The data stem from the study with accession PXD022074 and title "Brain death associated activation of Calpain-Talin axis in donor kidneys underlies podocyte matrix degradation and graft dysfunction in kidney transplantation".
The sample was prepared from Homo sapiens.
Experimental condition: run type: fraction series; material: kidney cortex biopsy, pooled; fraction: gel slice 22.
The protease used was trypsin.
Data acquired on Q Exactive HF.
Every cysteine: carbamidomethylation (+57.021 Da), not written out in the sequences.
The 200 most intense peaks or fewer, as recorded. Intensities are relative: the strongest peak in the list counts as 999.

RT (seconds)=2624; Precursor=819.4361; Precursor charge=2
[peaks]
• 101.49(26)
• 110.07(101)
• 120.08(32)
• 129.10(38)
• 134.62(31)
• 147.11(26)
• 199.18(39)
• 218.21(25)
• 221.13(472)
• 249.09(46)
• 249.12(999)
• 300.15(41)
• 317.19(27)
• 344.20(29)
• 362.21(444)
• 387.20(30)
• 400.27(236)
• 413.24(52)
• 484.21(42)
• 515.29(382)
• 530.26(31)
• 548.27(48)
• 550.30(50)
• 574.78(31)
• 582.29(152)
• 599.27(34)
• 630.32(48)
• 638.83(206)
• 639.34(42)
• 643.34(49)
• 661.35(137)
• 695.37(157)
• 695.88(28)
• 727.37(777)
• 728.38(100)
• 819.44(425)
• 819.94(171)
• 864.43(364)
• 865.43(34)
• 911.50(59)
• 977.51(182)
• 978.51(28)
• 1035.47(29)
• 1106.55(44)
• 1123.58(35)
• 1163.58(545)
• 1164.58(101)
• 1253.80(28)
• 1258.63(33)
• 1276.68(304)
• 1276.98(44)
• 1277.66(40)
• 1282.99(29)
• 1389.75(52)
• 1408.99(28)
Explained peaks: Imm-H at 110.07 | Imm-F at 120.08 | y1-H2O at 129.10 | y1 at 147.11 | a2 at 221.13 | b2 at 249.12 | int. IGE at 300.15 | b3-H2O at 344.20 | b3 at 362.21 | y3 at 400.27 | int. IIGE at 413.24 | int. PDDR at 484.21 | y4 at 515.29 | y10++ at 582.29 | y5 at 630.32 | y11++ at 638.83 | y11++ isotope at 639.34 | b6-H2O at 643.34 | b6 at 661.35 | y12++ at 695.37 | y12++ isotope at 695.88 | y6 at 727.37 | y6 isotope at 728.38 | prec++ at 819.44 | prec++ isotope at 819.94 | y7 at 864.43 | y7 isotope at 865.43 | b8 at 911.50 | y8 at 977.51 | y8 isotope at 978.51 | y9 at 1106.55 | b10 at 1123.58 | y10 at 1163.58 | y10 isotope at 1164.58 | y11 at 1276.68 | y12 at 1389.75
Suggested sequence: TFIIGELHPDDRPK [confident]
Modified residues: none | Molecular formula: C74H116N20O22 | Theoretical neutral mass: 1636.8573 Da | Precursor error: +0.2 ppm | Intensity explained: 91% | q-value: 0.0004 | From protein: Cytochrome b5 (CYB5A, P00167) | Protein positions: 78-91 | Taxon: Homo sapiens